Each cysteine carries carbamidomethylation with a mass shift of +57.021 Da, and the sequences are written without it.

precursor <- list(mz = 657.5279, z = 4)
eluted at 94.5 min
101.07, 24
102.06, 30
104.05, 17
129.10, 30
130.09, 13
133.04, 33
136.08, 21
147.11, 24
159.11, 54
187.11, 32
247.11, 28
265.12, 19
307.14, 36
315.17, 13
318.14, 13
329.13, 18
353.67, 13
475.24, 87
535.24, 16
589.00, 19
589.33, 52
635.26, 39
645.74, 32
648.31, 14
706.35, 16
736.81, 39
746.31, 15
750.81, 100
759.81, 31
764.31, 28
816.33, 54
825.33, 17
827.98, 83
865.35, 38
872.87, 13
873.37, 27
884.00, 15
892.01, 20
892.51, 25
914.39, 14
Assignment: EYESCHEGRCPLMLTECPACK (confidence 90%)
Mods: only the fixed ones; Formula: C106H167N31O37S5; Theoretical neutral mass: 2626.0743 Da; Error: +3.1 ppm; Explained intensity: 59%; Protein: TNF receptor-associated factor 2 (TRAF2, Q12933); Location: 120-140; Observed mass: 2626.082 Da; Residues whose order the peaks leave open: E1-L12, P18-A19
Ion assignments: 147.11 [y_1], 307.14 [y_2], 475.24 [y_4], 635.26 [y_5], 318.14 [y_5^2], 764.31 [y_6], 865.35 [y_7], 759.81 [b_12^2], 825.33 [b_13^2], 129.10 [y_1-H2O], 130.09 [y_1-NH3], 645.74 [b_10-H2O^2], 750.81 [b_12-H2O^2], 816.33 [b_13-H2O^2], 872.87 [b_14-H2O^2], 873.37 [b_14-NH3^2], 102.06 [a_1], 265.12 [a_2], 329.13 [CPA internal], 104.05 [imm M], 133.04 [imm C(cam)], 136.08 [imm Y]

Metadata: Sample organism: Homo sapiens. The sample: material: colorectal tissue, microdissected cells (FFPE); clinical group: adenoma. The digest was prepared with trypsin. Dissociation method: HCD.